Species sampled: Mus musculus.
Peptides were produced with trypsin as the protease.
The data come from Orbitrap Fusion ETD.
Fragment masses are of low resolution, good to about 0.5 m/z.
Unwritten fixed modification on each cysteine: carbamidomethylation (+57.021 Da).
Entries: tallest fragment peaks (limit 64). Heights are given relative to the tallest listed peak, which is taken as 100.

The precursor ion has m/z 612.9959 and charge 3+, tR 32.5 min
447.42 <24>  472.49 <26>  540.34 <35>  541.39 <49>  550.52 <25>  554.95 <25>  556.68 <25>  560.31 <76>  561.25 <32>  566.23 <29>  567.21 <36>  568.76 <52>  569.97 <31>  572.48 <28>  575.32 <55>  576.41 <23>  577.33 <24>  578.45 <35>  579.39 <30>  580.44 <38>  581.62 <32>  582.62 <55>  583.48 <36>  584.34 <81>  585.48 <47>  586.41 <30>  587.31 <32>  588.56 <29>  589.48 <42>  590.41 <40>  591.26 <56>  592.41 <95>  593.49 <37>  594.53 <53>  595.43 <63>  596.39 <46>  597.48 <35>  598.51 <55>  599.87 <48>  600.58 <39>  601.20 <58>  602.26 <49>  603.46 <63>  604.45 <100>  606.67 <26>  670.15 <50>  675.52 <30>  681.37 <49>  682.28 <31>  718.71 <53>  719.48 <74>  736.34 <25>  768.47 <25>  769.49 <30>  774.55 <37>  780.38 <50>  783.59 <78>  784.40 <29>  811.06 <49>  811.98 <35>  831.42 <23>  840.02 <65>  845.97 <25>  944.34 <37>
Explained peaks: [(566.23, "y4"), (681.37, "y5"), (780.38, "y6"), (447.42, "y7++"), (675.52, "y11++"), (783.59, "y13++"), (840.02, "y14++"), (845.97, "b15++")]
Call: ASLESAKQELVDYKQK
Probability: 99%
Other contenders: none close
PTMs: none; Calculated monoisotopic mass: 1835.9629 Da; Error: +1.6 ppm; Matched intensity: 13%; Bonds covered: 8 of 15; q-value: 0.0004; Source protein: Golgin subfamily A member 5 (Golga5, Q9QYE6); Neutral mass: 1835.966 Da